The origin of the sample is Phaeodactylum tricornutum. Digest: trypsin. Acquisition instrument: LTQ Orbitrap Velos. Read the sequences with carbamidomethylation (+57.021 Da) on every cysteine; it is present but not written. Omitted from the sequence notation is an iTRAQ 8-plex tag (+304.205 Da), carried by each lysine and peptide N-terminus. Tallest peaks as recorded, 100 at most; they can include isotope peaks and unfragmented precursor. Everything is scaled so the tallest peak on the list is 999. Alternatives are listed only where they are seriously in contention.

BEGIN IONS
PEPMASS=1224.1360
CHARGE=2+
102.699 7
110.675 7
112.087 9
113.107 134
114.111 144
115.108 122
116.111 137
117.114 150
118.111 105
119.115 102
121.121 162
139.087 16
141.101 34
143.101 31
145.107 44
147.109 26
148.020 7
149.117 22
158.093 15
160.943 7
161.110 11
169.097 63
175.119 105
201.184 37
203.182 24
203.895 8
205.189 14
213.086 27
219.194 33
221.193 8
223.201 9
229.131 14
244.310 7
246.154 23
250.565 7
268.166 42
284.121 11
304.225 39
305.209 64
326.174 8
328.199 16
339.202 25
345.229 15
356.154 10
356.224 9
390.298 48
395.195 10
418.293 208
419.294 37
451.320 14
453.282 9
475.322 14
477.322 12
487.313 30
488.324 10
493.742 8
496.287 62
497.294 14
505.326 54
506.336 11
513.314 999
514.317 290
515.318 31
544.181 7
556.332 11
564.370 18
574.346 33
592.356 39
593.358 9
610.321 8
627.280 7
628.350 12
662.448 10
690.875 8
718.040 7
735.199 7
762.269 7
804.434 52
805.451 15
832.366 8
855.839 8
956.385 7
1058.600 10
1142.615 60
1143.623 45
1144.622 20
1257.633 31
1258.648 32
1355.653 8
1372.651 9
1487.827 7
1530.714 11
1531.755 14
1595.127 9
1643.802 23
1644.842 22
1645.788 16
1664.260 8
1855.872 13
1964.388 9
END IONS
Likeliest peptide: ISSPDLSADDSLSNLDPAVAR
Confidence: 0.99
Other contenders: none close
Modified residues: only the fixed ones
Elemental formula: C96[13C]7H171N28[15N]O39
Calculated monoisotopic mass: 2446.2494 Da
Precursor error: +3.3 ppm
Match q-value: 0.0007
Organism: Phaeodactylum tricornutum
Neutral mass: 2446.257 Da
Stretches of unproven order: P4-D5, S7-A8, S11-L15, P17-A18
Peaks accounted for:
m/z 112.087: immonium R-NH3
m/z 113.107: reporter
m/z 114.111: reporter
m/z 115.108: reporter
m/z 116.111: reporter
m/z 117.114: reporter
m/z 118.111: reporter
m/z 119.115: reporter
m/z 121.121: reporter
m/z 141.101: int. PA-CO
m/z 158.093: y1-NH3+
m/z 169.097: int. PA
m/z 175.119: y1+
m/z 213.086: int. PD
m/z 229.131: y2-NH3+
m/z 246.154: y2+
m/z 268.166: int. PAV
m/z 284.121: int. DPA
m/z 305.209: tag ion
m/z 328.199: y3-NH3+
m/z 339.202: int. PAVA
m/z 345.229: y3+
m/z 390.298: a1+
m/z 418.293: b1+
m/z 419.294: b1+ isotope
m/z 477.322: a2+
m/z 487.313: b2-H2O+
m/z 496.287: y5-NH3+
m/z 497.294: y5-NH3+ isotope
m/z 505.326: b2+
m/z 513.314: y5+
m/z 514.317: y5+ isotope
m/z 515.318: y5+ 2nd isotope
m/z 564.370: a3+
m/z 574.346: b3-H2O+
m/z 592.356: b3+
m/z 593.358: b3+ isotope
m/z 610.321: y6-H2O+
m/z 628.350: y6+
m/z 804.434: b5+
m/z 1142.615: y11+
m/z 1143.623: y11+ isotope
m/z 1144.622: y11+ 2nd isotope
m/z 1257.633: y12+
m/z 1355.653: y13-NH3+
m/z 1372.651: y13+
m/z 1530.714: y15+
m/z 1643.802: y16+
m/z 1855.872: y18+